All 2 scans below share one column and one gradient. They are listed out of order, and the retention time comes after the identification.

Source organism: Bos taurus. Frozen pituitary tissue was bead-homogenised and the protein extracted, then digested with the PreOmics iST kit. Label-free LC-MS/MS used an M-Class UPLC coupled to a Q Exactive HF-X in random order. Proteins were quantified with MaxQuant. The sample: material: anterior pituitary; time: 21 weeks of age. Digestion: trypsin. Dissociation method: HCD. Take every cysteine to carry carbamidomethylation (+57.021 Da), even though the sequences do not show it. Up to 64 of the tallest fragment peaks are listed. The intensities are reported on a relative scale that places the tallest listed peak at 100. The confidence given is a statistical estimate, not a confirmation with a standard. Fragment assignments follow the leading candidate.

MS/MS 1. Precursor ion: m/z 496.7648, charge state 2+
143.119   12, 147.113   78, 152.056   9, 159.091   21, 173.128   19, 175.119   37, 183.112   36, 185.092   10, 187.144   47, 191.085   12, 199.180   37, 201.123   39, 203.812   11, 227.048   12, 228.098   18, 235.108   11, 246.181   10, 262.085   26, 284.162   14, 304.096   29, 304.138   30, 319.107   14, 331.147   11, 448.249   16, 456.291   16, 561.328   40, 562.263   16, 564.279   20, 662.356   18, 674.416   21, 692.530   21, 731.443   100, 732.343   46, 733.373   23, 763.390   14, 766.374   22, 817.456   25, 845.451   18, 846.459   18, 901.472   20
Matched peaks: y1+ 175.119, y4+ 448.249, y5+ 561.328, y6+ 674.416, y7+ 731.443, b2+ 262.085, b3+ 319.107
Best match: TCGLISSVR
Certainty: secure, 99%
RT: 31.2 min

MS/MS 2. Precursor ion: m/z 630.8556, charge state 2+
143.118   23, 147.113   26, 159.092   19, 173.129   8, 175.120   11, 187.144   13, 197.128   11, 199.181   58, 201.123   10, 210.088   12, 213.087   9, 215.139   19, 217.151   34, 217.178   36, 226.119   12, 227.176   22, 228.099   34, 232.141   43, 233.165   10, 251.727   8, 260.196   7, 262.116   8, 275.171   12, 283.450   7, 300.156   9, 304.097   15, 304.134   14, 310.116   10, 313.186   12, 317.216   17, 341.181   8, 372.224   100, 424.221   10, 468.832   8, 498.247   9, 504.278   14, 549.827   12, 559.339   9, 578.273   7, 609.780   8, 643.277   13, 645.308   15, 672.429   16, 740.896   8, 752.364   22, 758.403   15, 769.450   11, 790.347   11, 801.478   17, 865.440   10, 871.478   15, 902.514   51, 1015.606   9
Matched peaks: y1+ 147.113, y2+ 260.196, y3+ 317.216, y5+ 559.339, y6+ 672.429, y7+ 801.478, y8+ 902.514, y9+ 1015.606, y10-H2O++ 549.827, b3-H2O+ 228.099, b4-H2O+ 341.181, int LEG 300.156
Best match: GSTLTEILEGLK
Certainty: secure, 99%
RT: 90.3 min